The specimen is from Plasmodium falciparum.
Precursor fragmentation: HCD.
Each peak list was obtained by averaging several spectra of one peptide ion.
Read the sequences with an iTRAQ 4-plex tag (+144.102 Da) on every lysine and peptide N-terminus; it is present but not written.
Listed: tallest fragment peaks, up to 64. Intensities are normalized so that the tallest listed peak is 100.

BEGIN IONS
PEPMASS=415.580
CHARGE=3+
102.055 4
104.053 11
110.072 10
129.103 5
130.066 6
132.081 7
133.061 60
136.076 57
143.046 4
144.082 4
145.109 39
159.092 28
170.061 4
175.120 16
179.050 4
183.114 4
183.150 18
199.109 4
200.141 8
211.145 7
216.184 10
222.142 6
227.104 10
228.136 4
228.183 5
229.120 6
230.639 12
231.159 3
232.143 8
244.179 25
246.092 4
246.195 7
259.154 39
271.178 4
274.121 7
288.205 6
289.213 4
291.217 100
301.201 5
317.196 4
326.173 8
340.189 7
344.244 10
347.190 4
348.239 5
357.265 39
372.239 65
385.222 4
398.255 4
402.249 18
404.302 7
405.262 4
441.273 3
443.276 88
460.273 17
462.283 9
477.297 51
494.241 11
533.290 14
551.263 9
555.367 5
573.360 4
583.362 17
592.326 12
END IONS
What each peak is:
y1 +K: 291.217
y2 +W: 477.297
y3 +D: 592.326
b1 +N: 259.154
b2 +L: 372.239
b3 +A: 443.276
y2-NH3: 460.273
y2-NH3 2+: 230.639
a1: 231.159
a2: 344.244
int PI-CO: 183.150
int PI: 211.145
int ID: 229.120
int PID: 326.173
W immonium: 159.092
whole tag: 145.109
Best match: NLAPIDWK, 0.99
Modifications: only the fixed ones | Molecular formula: C53[13C]6H93N13[15N]2O14 | Bond coverage: 6 of 7 | Residues whose order the peaks leave open: P4-I5